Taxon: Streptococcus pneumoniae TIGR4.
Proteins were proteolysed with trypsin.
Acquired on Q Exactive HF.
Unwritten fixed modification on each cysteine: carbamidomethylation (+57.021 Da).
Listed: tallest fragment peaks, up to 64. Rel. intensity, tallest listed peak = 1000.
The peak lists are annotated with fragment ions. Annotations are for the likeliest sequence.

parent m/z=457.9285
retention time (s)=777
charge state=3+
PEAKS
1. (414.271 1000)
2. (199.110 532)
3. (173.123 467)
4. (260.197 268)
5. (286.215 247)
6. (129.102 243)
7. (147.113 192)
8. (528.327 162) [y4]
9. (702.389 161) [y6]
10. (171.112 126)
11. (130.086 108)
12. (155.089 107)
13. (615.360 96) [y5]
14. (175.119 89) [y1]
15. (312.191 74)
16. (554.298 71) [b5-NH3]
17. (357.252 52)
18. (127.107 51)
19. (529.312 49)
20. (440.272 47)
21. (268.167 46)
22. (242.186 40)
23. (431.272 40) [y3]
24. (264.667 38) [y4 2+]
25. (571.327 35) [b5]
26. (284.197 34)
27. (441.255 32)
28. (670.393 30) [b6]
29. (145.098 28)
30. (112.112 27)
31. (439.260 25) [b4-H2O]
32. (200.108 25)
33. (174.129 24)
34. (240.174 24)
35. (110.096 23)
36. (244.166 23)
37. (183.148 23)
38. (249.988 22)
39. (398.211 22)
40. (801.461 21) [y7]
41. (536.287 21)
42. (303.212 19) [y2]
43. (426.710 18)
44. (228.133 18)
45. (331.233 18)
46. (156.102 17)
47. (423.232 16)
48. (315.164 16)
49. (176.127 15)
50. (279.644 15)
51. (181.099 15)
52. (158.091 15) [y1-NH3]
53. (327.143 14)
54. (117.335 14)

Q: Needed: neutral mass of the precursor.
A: Multiplying (m/z − 1.00728) by 3 gives a neutral mass of 1370.764 Da.

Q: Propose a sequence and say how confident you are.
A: KVQTNVSSPQKR
Match confidence: 99%

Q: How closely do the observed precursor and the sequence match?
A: Taking 457.9283 as the calculated m/z, the error equals +0.5 ppm.

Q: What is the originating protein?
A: Small ribosomal subunit protein uS12 (rpsL, P0A4A7), residues 33 to 44.